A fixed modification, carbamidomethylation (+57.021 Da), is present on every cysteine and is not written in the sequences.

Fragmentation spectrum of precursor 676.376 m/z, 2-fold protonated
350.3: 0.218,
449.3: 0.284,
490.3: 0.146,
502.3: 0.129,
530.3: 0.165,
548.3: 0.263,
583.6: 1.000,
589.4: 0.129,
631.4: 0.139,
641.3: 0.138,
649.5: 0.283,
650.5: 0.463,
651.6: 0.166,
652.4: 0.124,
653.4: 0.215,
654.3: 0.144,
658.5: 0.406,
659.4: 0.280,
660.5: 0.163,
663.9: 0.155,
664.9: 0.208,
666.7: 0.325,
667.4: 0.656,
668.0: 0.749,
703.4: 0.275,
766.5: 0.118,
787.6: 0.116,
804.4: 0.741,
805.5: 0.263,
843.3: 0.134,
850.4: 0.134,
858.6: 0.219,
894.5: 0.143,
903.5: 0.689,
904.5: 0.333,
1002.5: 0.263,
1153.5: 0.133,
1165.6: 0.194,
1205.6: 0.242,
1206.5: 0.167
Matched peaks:
b3 350.3
b4 449.3
y4 502.3
b5-H2O 530.3
b5 548.3
y10 2+ 583.6
y5 589.4
b6-H2O 631.4
b6 649.5
p-H2O 2+ 667.4
y6 703.4
y7 804.4
y7 isotope 805.5
b8 850.4
y8 903.5
y8 isotope 904.5
y9 1002.5
y10 1165.6
b11 1205.6
b11 isotope 1206.5
Possible identities:
  SVYVVTNSELLK [99%]
Elemental formula: C61H102N14O20
Calculated monoisotopic mass: 1350.7395 Da
Backbone bonds with an ion: 8 of 11
Observed mass: 1350.737 Da

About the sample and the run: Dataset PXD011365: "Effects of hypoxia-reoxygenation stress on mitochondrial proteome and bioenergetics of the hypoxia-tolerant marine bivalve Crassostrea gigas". This one is from Magallana gigas. The sample: material: gill mitochondria; extract: phosphoprotein-enriched mitochondrial proteins. Protein cleavage by trypsin. Fragments were measured at unit resolution, so match them within 0.5 m/z.